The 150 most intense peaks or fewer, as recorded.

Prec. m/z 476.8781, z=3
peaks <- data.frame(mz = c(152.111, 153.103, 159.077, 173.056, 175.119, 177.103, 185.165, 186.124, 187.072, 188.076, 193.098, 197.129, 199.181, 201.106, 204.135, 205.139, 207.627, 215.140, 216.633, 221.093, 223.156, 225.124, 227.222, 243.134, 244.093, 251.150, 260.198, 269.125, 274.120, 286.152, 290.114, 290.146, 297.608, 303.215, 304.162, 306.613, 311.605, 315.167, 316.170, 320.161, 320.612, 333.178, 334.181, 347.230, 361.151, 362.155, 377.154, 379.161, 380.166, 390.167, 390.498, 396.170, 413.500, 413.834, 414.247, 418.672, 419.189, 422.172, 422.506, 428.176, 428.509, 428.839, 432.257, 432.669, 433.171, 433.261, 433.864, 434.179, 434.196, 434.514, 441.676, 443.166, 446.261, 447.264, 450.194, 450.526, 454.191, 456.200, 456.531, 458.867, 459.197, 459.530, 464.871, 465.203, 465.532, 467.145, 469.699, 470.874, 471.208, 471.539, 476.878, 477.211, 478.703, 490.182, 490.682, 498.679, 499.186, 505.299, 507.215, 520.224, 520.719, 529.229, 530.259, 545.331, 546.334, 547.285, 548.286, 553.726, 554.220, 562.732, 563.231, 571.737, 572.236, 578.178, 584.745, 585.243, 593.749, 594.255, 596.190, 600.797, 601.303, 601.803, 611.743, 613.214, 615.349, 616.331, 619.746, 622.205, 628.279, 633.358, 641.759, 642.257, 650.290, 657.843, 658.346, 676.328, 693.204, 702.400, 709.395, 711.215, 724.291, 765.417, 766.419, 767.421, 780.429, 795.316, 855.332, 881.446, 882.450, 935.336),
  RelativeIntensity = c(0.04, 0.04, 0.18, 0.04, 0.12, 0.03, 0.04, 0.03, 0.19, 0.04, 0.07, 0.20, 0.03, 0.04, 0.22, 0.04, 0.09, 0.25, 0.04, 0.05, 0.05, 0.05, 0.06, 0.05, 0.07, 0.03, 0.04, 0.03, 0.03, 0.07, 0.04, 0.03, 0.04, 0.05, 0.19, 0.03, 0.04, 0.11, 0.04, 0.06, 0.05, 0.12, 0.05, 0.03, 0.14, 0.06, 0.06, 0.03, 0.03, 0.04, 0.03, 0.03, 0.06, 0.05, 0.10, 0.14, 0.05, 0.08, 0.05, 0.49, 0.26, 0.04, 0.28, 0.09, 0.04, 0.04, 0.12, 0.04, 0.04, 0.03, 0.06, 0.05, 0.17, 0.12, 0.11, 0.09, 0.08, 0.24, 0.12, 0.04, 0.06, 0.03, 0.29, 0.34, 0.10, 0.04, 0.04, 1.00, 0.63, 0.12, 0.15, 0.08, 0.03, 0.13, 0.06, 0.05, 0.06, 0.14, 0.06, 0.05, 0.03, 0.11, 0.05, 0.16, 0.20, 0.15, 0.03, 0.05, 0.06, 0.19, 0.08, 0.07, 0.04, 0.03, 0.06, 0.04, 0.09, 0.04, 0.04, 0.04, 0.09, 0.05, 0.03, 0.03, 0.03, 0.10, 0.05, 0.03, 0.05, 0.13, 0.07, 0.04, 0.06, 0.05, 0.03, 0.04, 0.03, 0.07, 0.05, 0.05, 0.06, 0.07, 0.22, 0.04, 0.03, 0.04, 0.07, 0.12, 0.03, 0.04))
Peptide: ELETELEDERK with a calcium ion in place of two protons (+37.947 Da); the site is not settled
Probability correct: 90%
Not ruled out: nothing close
Source protein: Myosin-11a isoform X1 (myh11a, A0A8M9QFE6)
Protein's organism: Danio rerio
Explained peaks:
152.111  y2^2
207.627  y3-18^2
215.140  a2
216.633  y3^2
225.124  b2-18
243.134  b2
303.215  y2
396.170  y9^3
414.247  y3-18
432.257  y3
433.261  y3 iso1
433.864  y10^3
434.196  y10^3 iso1
469.699  y7-18^2
470.874  precursor-18^3
471.208  precursor-18^3 iso1
471.539  precursor-18^3 iso2
476.878  precursor^3
477.211  precursor^3 iso1
478.703  y7^2
520.224  y8-18^2
529.229  y8^2
530.259  y4-17
547.285  y4
548.286  y4 iso1
584.745  y9-18^2
585.243  y9-18^2 iso1
593.749  y9^2
594.255  y9^2 iso1
622.205  b5-18
641.759  b10^2
642.257  b10^2 iso1
650.290  y10^2
676.328  y5

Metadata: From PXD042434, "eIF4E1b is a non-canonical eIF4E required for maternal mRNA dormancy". The sample was obtained from Danio rerio. The digest was prepared with trypsin. For these spectra the fragmentation method was HCD.